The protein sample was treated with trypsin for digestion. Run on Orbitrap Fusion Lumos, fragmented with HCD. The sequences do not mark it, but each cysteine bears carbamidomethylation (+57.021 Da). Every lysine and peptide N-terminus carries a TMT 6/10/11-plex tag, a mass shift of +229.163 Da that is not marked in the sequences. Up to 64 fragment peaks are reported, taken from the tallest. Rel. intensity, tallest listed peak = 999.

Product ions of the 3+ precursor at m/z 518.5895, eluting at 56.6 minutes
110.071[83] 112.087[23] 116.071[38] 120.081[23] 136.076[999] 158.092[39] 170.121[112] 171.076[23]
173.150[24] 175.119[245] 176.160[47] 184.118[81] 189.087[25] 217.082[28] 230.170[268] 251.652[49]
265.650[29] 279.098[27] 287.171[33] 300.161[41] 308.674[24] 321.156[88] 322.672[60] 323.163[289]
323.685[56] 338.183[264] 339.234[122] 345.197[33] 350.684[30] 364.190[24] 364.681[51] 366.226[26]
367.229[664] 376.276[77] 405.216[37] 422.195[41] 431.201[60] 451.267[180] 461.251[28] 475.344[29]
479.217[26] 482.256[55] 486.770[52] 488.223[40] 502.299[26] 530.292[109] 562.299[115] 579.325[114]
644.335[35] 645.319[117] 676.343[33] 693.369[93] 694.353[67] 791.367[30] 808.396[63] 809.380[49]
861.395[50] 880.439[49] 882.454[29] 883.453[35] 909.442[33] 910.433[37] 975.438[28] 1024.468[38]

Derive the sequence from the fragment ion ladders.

With m/z 518.5895 and charge 3+, the precursor has a neutral mass of 1552.747 Da.

y ladder as read from the C-terminus, with water plus a proton (19.018) as the base:
y1 175.119: +156.101 = R
y2 338.183: +163.064 = Y
y3 451.267: +113.084 = L/I
y4 579.325: +128.058 = Q
y5 693.369: +114.044 = N
y6 808.396: +115.027 = D
y7 909.442: +101.046 = T
y8 1024.468: +115.026 = perhaps D
Last y ion to MH+: 529.29 = a gap, perhaps H + Y, or N + W, after taking off the terminal +229.16

b ladder as read from the N-terminus, with a proton (1.007) as the base:
b1 367.229: +366.222 = H with the terminal +229.16
b2 530.292: +163.063 = Y
b3 645.319: +115.027 = perhaps D
b5 861.395: +216.076 = a gap, perhaps D + T, or E + S
b6 975.438: +114.043 = N

These steps get as far as HY{115.027}TDNQLYR, leaving the gaps open. L is written for L/I.

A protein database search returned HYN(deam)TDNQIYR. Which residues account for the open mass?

115.027 = N(deam) (calculated 115.027)
The peptide's calculated mass is 1552.747 Da.

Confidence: near certain
Peak annotations:
Imm-H 110.07
Imm-R-NH3 112.09
Imm-Y 136.08
y1-NH3+ 158.09
y1+ 175.12
b1++ 184.12
N(deam)T-CO internal 189.09
N(deam)T internal 217.08
intact tag 230.17
b2++ 265.65
YN(deam) internal 279.10
y2-NH3+ 321.16
b3++ 323.16
y2+ 338.18
a1+ 339.23
b4-H2O++ 364.68
b1+ 367.23
QIY internal 405.22
b5-H2O++ 422.20
b5++ 431.20
y3+ 451.27
b6-H2O++ 479.22
b6++ 488.22
a2+ 502.30
b2+ 530.29
y4-NH3+ 562.30
y4+ 579.33
b3+ 645.32
y5-NH3+ 676.34
y5+ 693.37
y6-NH3+ 791.37
y6+ 808.40
b5+ 861.40
y7+ 909.44
y7+ iso1 910.43
b6+ 975.44
y8+ 1024.47